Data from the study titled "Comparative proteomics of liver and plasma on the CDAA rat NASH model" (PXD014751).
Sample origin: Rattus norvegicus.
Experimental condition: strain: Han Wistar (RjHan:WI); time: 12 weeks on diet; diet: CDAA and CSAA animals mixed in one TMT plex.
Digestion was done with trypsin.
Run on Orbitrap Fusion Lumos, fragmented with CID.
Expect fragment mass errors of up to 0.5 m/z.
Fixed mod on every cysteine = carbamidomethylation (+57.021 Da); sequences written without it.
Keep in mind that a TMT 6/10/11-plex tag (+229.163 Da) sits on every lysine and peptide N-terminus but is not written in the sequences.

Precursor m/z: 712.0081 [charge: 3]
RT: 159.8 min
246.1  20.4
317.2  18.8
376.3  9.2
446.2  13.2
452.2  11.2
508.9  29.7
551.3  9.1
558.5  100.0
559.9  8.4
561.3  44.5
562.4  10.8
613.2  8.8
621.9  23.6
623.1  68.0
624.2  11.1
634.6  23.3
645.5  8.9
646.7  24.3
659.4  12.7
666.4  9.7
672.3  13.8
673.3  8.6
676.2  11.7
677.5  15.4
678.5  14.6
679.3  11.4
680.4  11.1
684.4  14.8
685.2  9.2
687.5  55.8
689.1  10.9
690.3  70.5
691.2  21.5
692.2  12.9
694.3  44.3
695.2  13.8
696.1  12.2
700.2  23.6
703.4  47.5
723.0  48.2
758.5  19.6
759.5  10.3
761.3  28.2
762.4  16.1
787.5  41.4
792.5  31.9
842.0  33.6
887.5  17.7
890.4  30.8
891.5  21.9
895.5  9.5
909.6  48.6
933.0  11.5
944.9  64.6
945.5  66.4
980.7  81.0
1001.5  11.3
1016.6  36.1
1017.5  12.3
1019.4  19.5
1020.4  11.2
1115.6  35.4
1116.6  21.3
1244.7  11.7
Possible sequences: {"GIMQVEEVEEAEDEAAR": 0.99}
Precursor error: -3.5 ppm
Bonds covered: 12 of 16
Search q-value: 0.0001
From protein: Tubulin tyrosine ligase like 12 (Ttll12, D4A1Q9)
Peptide ends: one end was not made by the enzyme
Residues the ladder does not order: G1-Q4, D13-E14
Ions assigned: 558.5 = b8 2+, 980.7 = b16 2+, 690.3 = y6, 623.1 = b9 2+, 944.9 = b15 2+, 687.5 = b10 2+, 909.6 = b14 2+, 723.0 = b11 2+, 561.3 = y5, 787.5 = b12 2+, 1016.6 = b7, 1115.6 = b8, 890.4 = y8, 761.3 = y7, 891.5 = y8 isotope, 691.2 = y6 isotope, 1116.6 = b8 isotope, 246.1 = y2, 758.5 = b5, 1019.4 = y9, 317.2 = y3, 887.5 = b6, 762.4 = y7 isotope, 672.3 = y6-H2O, 659.4 = b4, 1017.5 = b7 isotope, 1244.7 = b9, 1001.5 = y9-H2O, 1020.4 = y9 isotope, 689.1 = y12 2+, 562.4 = y5 isotope, 759.5 = b5 isotope, 559.9 = y10 2+